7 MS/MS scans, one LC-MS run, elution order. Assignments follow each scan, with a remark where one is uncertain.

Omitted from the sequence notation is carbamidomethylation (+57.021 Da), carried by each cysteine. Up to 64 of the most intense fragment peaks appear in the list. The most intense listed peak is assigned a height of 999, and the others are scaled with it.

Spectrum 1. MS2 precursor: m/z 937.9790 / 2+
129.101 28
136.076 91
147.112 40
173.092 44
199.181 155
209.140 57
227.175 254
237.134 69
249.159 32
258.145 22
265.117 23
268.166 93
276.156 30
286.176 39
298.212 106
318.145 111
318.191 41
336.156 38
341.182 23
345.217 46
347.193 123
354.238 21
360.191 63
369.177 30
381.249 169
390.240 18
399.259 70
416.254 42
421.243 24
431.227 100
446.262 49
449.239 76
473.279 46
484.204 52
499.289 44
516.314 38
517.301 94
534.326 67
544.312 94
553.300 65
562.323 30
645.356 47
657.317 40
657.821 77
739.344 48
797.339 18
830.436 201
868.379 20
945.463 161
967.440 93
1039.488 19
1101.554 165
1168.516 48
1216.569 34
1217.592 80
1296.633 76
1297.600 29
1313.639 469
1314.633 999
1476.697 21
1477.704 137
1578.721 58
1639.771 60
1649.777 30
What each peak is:
147.11  y1
276.16  y2
347.19  y3
446.26  y4
517.30  y5
645.36  y6
830.44  y8
945.46  y9
1101.55  y11
1216.57  y12
1313.64  y13
657.32  y13++
1476.70  y14
227.18  b2
298.21  b3
399.26  b4
562.32  b5
129.10  y1-H2O
258.15  y2-H2O
499.29  y5-H2O
381.25  b4-H2O
544.31  b5-H2O
199.18  a2
534.33  a5
173.09  internal AT
265.12  internal TY
268.17  internal LAT-H2O
286.18  internal LAT
318.15  internal ATY-H2O
336.16  internal ATY
369.18  internal PN(+0.98)GV
449.24  internal LATY
484.20  internal PN(+0.98)GVD
136.08  imm(Y)
Putative peptide: LLATYPN(+0.98)GVDGQQAVAEK (99%)
Theoretical neutral mass: 1873.9422 Da
Explained intensity: 56%
Neutral mass: 1873.943 Da

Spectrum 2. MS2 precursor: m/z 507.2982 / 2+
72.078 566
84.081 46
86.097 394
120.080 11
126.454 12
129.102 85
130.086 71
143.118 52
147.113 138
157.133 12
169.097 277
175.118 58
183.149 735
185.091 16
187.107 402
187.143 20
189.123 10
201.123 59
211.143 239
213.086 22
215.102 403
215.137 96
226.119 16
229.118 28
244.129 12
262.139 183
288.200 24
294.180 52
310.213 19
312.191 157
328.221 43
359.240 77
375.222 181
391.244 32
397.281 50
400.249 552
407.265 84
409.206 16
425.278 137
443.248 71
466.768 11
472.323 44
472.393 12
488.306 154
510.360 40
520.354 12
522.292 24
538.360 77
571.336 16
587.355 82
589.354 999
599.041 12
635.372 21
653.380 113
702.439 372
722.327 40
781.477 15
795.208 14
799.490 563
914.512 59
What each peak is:
147.11  y1
262.14  y2
375.22  y3
488.31  y4
589.35  y5
702.44  y6
799.49  y7
400.25  y7++
914.51  y8
215.10  b2
129.10  y1-H2O
130.09  y1-NH3
244.13  y2-H2O
781.48  y7-H2O
391.24  y7-H2O++
187.11  a2
183.15  internal PI-CO
185.09  internal DP-CO
187.14  internal IT-CO
201.12  internal LD-CO
211.14  internal PI
213.09  internal DP
215.14  internal IT
229.12  internal LD
294.18  internal PIT-H2O
310.21  internal ITL-H2O
312.19  internal PIT
328.22  internal ITL
425.28  internal PITL
443.25  internal TLLD
538.36  internal PITLL
84.08  imm(K-NH3)
86.10  imm(L/I)
Putative peptide: VDPITLLDK (99%)
Theoretical neutral mass: 1012.5805 Da
Explained intensity: 79%
Neutral mass: 1012.582 Da
Specificity: one end was not made by the enzyme

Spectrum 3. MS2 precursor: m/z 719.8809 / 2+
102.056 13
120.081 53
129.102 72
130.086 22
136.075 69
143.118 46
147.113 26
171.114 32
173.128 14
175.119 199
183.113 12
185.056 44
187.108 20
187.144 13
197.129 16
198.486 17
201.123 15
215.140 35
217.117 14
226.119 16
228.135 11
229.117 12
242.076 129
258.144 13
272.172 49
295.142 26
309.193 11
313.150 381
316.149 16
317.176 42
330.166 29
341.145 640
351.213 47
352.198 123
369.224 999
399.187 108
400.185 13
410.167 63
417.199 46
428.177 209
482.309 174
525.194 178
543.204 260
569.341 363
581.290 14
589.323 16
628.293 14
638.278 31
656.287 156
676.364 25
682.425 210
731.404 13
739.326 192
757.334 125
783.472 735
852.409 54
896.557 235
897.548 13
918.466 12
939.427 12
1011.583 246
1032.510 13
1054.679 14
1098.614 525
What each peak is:
175.12  y1
272.17  y2
369.22  y3
482.31  y4
569.34  y5
682.43  y6
783.47  y7
896.56  y8
1011.58  y9
1098.61  y10
676.36  y13++
185.06  b2
242.08  b3
341.15  b4
428.18  b5
543.20  b6
656.29  b7
757.33  b8
351.21  y3-H2O
352.20  y3-NH3
410.17  b5-H2O
525.19  b6-H2O
638.28  b7-H2O
739.33  b8-H2O
852.41  b9-H2O
313.15  a4
400.19  a5
628.29  a7
173.13  internal LS-CO
183.11  internal LS-H2O
187.11  internal VS
187.14  internal IT-CO
197.13  internal IT-H2O
201.12  internal LS
215.14  internal IT
229.12  internal DI
316.15  internal SDI
330.17  internal DIT
417.20  internal SDIT
Putative peptide: SN(-17.03)GVSDITLSLPPR (75%)
Neutral mass: 1437.747 Da

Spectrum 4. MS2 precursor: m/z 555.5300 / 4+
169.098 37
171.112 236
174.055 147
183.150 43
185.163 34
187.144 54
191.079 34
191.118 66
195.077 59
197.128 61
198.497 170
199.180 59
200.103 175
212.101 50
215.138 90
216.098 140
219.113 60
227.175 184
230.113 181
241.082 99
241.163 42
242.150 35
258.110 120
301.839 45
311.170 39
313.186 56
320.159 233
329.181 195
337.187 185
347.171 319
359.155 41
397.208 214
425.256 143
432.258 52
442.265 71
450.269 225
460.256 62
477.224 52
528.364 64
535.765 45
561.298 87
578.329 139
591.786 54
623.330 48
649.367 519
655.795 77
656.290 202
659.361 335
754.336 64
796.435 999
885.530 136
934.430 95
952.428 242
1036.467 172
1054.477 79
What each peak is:
337.19  y2
169.10  y2++
450.27  y3
578.33  y4
649.37  y5
796.44  y6
952.43  b9
655.80  b12++
320.16  y2-NH3
432.26  y3-H2O
561.30  y4-NH3
934.43  b9-H2O
171.11  a2
187.14  internal IT-CO
191.12  internal FA-CO
197.13  internal IT-H2O
200.10  internal AQ
212.10  internal TQ-H2O
215.14  internal IT
219.11  internal FA
230.11  internal TQ
242.15  internal QL
258.11  internal QE
313.19  internal AQL
347.17  internal FAQ
359.16  internal TQE
460.26  internal IFAQ
Putative peptide: TPTDEHTGITQEIFAQLW(+3.99)K (40%)
Neutral mass: 2218.091 Da

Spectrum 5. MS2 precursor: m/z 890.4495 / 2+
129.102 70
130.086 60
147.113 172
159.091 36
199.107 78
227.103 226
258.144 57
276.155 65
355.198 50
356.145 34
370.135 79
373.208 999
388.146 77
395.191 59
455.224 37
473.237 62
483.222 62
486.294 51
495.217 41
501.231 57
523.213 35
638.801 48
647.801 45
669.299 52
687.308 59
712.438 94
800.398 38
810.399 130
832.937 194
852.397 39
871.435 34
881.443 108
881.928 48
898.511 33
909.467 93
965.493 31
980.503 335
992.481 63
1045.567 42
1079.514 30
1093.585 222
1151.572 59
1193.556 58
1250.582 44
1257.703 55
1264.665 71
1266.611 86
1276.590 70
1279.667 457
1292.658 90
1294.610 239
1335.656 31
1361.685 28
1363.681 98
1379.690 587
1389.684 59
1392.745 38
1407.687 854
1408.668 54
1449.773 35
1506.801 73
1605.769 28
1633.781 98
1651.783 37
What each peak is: no assignments
Putative peptide: no reliable match
Neutral mass: 1778.884 Da

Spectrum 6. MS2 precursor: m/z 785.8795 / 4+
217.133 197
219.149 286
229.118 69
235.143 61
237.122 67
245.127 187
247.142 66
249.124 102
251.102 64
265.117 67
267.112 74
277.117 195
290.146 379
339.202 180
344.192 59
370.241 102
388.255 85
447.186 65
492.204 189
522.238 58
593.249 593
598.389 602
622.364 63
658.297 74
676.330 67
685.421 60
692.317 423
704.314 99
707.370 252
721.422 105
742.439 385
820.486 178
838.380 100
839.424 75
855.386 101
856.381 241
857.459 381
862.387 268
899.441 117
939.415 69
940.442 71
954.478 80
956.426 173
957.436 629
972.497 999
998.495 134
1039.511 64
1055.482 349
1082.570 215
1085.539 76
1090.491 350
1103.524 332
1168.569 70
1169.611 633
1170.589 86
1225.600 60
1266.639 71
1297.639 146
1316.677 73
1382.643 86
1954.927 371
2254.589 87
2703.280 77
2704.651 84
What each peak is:
290.15  y2
492.20  y4
593.25  y5
692.32  y6
855.39  y7
956.43  y8
1055.48  y9
1168.57  y10
1382.64  y23++
247.14  b2
838.38  b7
939.42  y8-NH3
219.15  a2
658.30  internal PFFEH
957.44  y8 isotope
Putative peptide: FVKNDSM(+15.99)FSLPFFEHQLVTYVTSDDR as its M+2 isotope (85%)
Theoretical neutral mass: 3137.4804 Da
Explained intensity: 30%
Neutral mass: 3139.489 Da (M+2 peak)

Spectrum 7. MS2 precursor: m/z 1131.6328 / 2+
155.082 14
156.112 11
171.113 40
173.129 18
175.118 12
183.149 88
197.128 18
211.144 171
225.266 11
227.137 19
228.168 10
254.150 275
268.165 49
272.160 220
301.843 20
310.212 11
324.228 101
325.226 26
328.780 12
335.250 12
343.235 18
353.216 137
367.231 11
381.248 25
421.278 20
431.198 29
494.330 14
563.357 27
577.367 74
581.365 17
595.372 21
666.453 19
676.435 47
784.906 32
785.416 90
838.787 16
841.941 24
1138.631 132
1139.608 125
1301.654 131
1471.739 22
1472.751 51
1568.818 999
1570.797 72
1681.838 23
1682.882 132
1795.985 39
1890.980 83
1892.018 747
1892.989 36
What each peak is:
175.12  y1
1138.63  y10
1301.65  y11
1471.74  y13
1568.82  y14
784.91  y14++
1892.02  y17
171.11  b2
272.16  b3
581.37  b6
254.15  b3-H2O
353.22  b4-H2O
563.36  b6-H2O
676.44  b7-H2O
155.08  internal PG
183.15  internal PI-CO
197.13  internal VP
211.14  internal PI
268.17  internal LPG
310.21  internal VPI
324.23  internal PIL
381.25  internal ILPG
421.28  internal PILP
431.20  internal PGIM(+31.99)
Putative peptide: GITVPILPGIM(+31.99)PIATYASFLR (40%)
Neutral mass: 2261.251 Da

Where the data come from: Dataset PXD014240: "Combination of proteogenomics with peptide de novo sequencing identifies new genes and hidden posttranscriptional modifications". The sample analysed here came from Sordaria macrospora. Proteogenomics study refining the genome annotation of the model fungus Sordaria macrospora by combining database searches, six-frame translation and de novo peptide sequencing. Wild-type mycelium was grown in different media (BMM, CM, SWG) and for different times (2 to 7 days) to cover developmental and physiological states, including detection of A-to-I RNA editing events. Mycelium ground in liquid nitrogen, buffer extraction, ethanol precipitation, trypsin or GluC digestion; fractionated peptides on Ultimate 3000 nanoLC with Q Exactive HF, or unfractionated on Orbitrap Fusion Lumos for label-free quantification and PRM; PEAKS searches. Sample conditions: strain: R19027 (wild type); genotype: wild type; genome: PRJNA391581; material: mycelium; time: 7 days; medium: BMM liquid medium; method: trypsin digestion, pH 8. For digestion, trypsin was used.